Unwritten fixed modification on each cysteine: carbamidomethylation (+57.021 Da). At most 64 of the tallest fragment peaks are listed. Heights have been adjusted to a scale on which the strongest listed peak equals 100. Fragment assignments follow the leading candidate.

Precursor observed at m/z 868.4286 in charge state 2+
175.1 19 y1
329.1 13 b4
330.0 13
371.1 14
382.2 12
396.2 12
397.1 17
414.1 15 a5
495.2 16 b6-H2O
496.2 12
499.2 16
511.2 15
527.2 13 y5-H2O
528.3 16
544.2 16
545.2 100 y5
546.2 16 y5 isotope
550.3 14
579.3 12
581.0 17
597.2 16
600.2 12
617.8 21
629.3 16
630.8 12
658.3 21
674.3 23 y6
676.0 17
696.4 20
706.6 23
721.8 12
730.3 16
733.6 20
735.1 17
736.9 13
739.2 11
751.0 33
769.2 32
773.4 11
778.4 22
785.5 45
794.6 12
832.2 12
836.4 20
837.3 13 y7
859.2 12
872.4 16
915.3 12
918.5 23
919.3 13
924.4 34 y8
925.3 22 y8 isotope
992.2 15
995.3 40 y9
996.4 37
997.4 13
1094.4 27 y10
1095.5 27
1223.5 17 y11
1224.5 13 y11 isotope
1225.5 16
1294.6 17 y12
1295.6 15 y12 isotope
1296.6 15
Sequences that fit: {"LGTGLAEVASYEPGTDR": "99%"}
Modifications: none
Elemental formula: C74H118N20O28
Calculated monoisotopic mass: 1734.8424 Da
Precursor mass error: +0.1 ppm
Matched intensity: 34%
Backbone bonds with an ion: 10 of 16
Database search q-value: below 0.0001
Measured neutral mass: 1734.843 Da

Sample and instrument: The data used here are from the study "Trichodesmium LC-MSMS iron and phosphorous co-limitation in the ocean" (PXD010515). Organism of origin: Trichodesmium erythraeum IMS101. Experimental condition: strain: IMS101. Enzyme: trypsin. The peptides were measured on Orbitrap Fusion. Expect fragment mass errors of up to 0.5 m/z.